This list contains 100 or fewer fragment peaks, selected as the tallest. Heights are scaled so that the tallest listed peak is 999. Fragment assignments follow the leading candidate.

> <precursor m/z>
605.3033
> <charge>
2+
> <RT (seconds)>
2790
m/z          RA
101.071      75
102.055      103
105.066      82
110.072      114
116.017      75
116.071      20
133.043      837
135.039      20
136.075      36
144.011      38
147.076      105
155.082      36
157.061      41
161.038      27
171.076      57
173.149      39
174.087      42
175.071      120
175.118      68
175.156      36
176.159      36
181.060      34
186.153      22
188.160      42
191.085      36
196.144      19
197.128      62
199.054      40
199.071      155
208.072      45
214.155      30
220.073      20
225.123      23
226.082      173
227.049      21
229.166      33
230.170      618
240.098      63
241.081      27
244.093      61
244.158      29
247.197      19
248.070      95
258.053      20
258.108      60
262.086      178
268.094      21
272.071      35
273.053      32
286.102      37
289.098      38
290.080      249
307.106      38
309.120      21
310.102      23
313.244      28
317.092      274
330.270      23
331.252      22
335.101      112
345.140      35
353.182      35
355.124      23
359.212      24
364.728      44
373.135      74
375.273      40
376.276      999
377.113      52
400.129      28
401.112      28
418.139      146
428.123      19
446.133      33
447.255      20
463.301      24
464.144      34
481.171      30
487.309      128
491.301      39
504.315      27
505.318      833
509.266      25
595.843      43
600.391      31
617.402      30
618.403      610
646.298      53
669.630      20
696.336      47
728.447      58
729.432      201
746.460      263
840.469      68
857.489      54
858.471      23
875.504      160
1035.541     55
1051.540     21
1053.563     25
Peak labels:
m/z 376.276: y1
m/z 505.318: y2
m/z 618.403: y3
m/z 746.460: y4
m/z 875.504: y5
m/z 1035.541: y6
m/z 175.071: b2
m/z 335.101: b3
m/z 464.144: b4
m/z 487.309: y2-H2O
m/z 600.391: y3-H2O
m/z 728.447: y4-H2O
m/z 729.432: y4-NH3
m/z 364.728: y4-H2O++
m/z 857.489: y5-H2O
m/z 858.471: y5-NH3
m/z 509.266: y6-H2O++
m/z 157.061: b2-H2O
m/z 317.092: b3-H2O
m/z 446.133: b4-H2O
m/z 147.076: a2
m/z 307.106: a3
m/z 240.098: int EQ-H2O
m/z 248.070: int SC[+57.0215]
m/z 258.108: int EQ
m/z 262.086: int C[+57.0215]E-CO
m/z 272.071: int C[+57.0215]E-H2O
m/z 290.080: int C[+57.0215]E
m/z 377.113: int SC[+57.0215]E
m/z 400.129: int C[+57.0215]EQ-H2O
m/z 418.139: int C[+57.0215]EQ
m/z 101.071: Q immonium
m/z 102.055: E immonium
m/z 133.043: C(cam) immonium
m/z 230.170: whole tag
Putative IDs:
1) SSC[+57.0215]EQLEK[+229.1629] (0.99)
Intensity explained: 72%; Cleavages seen: 6 of 7; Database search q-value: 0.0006

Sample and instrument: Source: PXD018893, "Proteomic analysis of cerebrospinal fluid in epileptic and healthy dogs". Sample origin: Canis lupus familiaris. Proteins were cut into peptides with trypsin. The instrument used was Q Exactive Plus.